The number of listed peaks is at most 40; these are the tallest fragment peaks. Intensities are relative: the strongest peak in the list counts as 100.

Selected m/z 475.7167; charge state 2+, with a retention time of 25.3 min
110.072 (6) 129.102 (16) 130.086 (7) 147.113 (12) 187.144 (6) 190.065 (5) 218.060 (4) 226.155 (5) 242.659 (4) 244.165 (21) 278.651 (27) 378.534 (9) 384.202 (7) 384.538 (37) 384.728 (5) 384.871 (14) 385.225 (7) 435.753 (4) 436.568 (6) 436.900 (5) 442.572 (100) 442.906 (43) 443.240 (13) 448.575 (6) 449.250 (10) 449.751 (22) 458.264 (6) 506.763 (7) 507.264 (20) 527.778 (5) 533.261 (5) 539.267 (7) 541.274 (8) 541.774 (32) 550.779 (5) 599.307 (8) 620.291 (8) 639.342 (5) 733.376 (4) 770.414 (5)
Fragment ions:
ion	m/z
y1 +K	147.113
y5	533.261
y6 +S	620.291
y7 +L	733.376
b2 +NC	218.060
y1-18	129.102
y1-17	130.086
a2	190.065
Suggested sequence: NCLSAAEDK
Match probability: 90%
Lower-ranked matches: none in contention
Mods: none
Chemical formula: C37H63N11O16S
Monoisotopic mass: 949.4175 Da
Mass error: +1.4 ppm
Explained intensity: 12%
Backbone bonds with an ion: 4 of 8
Protein's organism: Mus musculus
Neutral mass: 949.419 Da
Residues the ladder does not order: N1-C2, A5-D8

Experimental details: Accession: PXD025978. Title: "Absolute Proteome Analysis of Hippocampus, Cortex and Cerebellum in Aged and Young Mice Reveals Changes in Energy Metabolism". The biological source of the sample is Mus musculus. Recorded for this sample: strain: C57BL/10J; extract: SDS lysate, MED FASP LysC and trypsin digest. Digestion protease: trypsin. Instrument used: Q Exactive HF. Fragmentation used: HCD.